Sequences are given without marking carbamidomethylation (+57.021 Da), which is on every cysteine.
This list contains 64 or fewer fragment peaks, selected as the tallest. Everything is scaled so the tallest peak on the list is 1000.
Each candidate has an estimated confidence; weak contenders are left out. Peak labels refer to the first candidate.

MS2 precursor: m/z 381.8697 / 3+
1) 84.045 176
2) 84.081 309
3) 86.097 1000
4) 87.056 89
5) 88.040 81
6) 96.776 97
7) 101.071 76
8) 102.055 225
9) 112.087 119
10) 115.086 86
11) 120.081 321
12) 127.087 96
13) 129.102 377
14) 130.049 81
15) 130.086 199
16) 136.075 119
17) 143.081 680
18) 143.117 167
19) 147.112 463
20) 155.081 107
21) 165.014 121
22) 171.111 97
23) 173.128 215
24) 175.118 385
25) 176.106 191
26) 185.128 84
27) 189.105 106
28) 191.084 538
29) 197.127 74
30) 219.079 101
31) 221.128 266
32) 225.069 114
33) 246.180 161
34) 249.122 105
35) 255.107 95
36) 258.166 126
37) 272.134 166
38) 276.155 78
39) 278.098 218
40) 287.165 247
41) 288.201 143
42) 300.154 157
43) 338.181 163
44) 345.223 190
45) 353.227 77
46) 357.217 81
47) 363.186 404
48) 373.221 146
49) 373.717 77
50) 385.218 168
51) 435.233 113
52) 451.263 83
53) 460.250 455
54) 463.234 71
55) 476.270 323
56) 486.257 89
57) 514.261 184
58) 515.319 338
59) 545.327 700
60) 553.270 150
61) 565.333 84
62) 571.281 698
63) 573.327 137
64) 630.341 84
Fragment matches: y1+ at 147.112 | y2+ at 276.155 | y3+ at 363.186 | y4+ at 476.270 | y5+ at 573.327 | y5++ at 287.165 | y6+ at 630.341 | b2+ at 272.134 | b3+ at 385.218 | b4+ at 514.261 | b5+ at 571.281 | y1-H2O+ at 129.102 | y1-NH3+ at 130.086 | b2-NH3+ at 255.107 | b4-NH3++ at 249.122 | b5-H2O+ at 553.270 | a1+ at 88.040 | int(LEG) at 300.154 | immonium E-H2O at 84.045 | immonium K-NH3 at 84.081 | immonium L/I at 86.097 | immonium E at 102.055 | immonium R-NH3 at 112.087
Shortlist:
1) DRLEGPLSEK (confidence 0.99)
Modifications: none | Chemical formula: C48H82N14O18 | Calculated monoisotopic mass: 1142.5932 Da | Share of listed intensity explained: 44% | Bonds covered: 8 of 9 | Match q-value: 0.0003 | Measured neutral mass: 1142.587 Da

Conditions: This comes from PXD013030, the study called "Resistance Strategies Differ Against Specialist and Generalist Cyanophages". The sample: organism: Synechococcus; treatment: cyanophage infection. For digestion, trypsin was used. MS2 spectra: HCD, acquired on Q Exactive.